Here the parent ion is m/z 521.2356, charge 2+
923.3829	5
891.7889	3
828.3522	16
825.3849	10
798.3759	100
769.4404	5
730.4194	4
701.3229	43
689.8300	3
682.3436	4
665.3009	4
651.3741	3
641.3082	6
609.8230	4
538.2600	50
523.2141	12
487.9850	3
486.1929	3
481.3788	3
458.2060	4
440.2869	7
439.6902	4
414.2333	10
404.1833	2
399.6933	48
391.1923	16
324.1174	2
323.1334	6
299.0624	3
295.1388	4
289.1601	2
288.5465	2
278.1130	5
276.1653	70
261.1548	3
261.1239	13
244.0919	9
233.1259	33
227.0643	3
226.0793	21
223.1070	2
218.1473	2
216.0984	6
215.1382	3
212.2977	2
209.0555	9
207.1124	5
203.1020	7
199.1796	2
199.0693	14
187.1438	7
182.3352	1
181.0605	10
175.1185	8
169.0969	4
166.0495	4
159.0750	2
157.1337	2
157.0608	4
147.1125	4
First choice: ENPYFDTR
Probability correct: 0.99
Chemical formula: C46H64N12O16 | Error: +0.3 ppm | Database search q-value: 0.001 | Neutral mass: 1040.457 Da
Fragment assignments:
175.1185 y1+
276.1653 y2+
391.1923 y3+
538.2600 y4+
701.3229 y5+
798.3759 y6+
399.6933 y6++
244.0919 b2+
261.1239 y4-NH3++
226.0793 b2-H2O+
227.0643 b2-NH3+
323.1334 b3-H2O+
324.1174 b3-NH3+
486.1929 b4-H2O+
216.0984 a2+
523.2141 int(PYFD)

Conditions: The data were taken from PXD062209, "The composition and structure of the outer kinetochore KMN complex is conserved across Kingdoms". Origin (species): Arabidopsis thaliana. Experimental condition: material: cell suspension culture; extract: GSrhino affinity purification, on-bead digest. Digestion was done with trypsin. Instrument = Q Exactive.